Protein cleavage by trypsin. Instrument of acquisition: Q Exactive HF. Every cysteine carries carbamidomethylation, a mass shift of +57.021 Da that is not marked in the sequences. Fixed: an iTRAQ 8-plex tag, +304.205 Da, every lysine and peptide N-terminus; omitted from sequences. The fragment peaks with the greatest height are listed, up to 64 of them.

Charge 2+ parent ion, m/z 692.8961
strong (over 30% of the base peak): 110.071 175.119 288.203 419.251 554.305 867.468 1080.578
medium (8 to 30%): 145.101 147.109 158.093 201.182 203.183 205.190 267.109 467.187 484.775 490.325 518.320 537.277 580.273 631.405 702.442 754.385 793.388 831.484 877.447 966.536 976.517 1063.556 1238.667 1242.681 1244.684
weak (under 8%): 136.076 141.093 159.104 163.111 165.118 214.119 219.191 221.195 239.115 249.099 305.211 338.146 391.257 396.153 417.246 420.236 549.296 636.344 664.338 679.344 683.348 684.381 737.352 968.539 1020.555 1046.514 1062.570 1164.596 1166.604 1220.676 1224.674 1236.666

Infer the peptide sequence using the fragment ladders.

Precursor m/z 692.8961 at 2+ works out to 1383.778 Da neutral mass.

The y-ion series, read from the C-terminus, with a start of 19.018 (water plus a proton):
y1 175.119: +156.101 = R
y2 288.203: +113.084 = L/I
y3 417.246: +129.043 = E
y4 554.305: +137.059 = H
y5 683.348: +129.043 = E
y6 754.385: +71.037 = A
y7 867.468: +113.083 = L/I
y8 966.536: +99.068 = V
Final y -> MH+: 418.25 = N with the terminal +304.21

b series, N-terminal residue first, counted from a proton (1.007):
b1 419.251: +418.244 = N with the terminal +304.21
b2 518.320: +99.069 = V
b3 631.405: +113.085 = L/I
b4 702.442: +71.037 = A
b5 831.484: +129.042 = E
b6 968.539: +137.055 = H
Whole peptide (MH+, less water) minus the last b ion: 398.24 = a gap that this step does not resolve

The peptide matched here is NVIAEHEIR; its mass is calculated as 1383.778 Da. Note that the steps do not separate L from I.

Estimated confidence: high
Peak assignments:
ion	m/z
Imm-H	110.071
y1-NH3	158.093
y1	175.119
int. EH-CO	239.115
int. EH-H2O	249.099
int. EH	267.109
y2	288.203
intact tag	305.211
int. AEH	338.146
a1	391.257
int. EHE	396.153
y3	417.246
b1	419.251
int. AEHE	467.187
b6^2	484.775
a2	490.325
b2	518.320
y4-NH3	537.277
b7^2	549.296
y4	554.305
b3	631.405
y5	683.348
precursor-NH3^2	684.381
b4	702.442
y6-NH3	737.352
y6	754.385
b5	831.484
y7	867.468
y8	966.536
b6	968.539
b7-NH3	1080.578